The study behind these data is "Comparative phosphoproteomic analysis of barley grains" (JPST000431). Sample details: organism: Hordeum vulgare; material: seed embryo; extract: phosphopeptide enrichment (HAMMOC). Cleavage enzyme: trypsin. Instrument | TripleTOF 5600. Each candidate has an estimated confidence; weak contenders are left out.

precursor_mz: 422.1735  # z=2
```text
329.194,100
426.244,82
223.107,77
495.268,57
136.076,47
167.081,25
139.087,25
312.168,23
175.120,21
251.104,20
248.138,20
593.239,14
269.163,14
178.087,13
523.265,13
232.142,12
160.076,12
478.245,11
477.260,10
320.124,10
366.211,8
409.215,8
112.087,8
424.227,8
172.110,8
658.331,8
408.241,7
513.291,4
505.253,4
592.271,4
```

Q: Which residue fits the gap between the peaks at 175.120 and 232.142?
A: They sit 57.022 apart, and that matches glycine (G) (residue mass 57.021).

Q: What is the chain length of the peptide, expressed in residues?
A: It contains 7 residues.

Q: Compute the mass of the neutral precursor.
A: Result 842.332 Da; calc: (m/z − 1.00728) × 2.

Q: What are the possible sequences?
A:
  SYS[+79.9663]PPGR (confidence 99%)

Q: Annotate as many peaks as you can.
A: 175.12: y1, 232.14: y2, 329.19: y3, 426.24: y4, 593.24: y5, 251.10: b2, 312.17: y3-17, 409.22: y4-17, 495.27: y5-98, 248.14: y5-98(2+), 658.33: y6-98, 320.12: b3-98, 223.11: a2, 112.09: imm R-17, 136.08: imm Y

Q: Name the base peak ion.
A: The m/z 329.194 peak is y3, meaning the last 3 residues (PGR), charge 1+.

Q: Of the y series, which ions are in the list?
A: y1, y2, y3, y4 and y5.